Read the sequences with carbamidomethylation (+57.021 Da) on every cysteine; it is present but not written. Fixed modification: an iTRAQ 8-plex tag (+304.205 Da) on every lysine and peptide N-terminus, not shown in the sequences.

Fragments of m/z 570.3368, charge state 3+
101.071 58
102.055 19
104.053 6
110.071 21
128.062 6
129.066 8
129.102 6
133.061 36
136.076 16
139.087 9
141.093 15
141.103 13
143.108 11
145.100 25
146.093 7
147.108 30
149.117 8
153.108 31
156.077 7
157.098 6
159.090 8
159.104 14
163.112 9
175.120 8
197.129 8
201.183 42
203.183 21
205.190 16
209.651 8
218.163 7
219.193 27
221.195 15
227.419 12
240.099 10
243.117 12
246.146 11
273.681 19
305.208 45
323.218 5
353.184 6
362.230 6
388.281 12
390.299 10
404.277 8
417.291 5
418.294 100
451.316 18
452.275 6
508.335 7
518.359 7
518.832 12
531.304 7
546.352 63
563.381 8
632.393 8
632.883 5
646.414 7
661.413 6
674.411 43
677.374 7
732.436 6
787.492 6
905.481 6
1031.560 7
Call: LQQLEDKLN
How sure: secure
Precursor mass error: -5.5 ppm; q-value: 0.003; Observed mass: 1707.989 Da
Ion assignments: 418.294 -> b1, 546.352 -> b2, 101.071 -> Q immonium, 305.208 -> whole tag, 674.411 -> b3, 133.061 -> y1, 102.055 -> E immonium, 246.146 -> y2, 390.299 -> a1, 646.414 -> a3, 1031.560 -> b6, 677.374 -> internal EDK, 518.359 -> a2, 732.436 -> b7(2+), 661.413 -> y3-NH3, 787.492 -> b4, 905.481 -> y5-NH3

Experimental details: This one is from Capra hircus. Sample details: strain: Anhui white goat; material: ovary; itraq mix: prepubertal and pubertal ovaries. The peptides result from digestion with trypsin. The measurements were made on Q Exactive HF.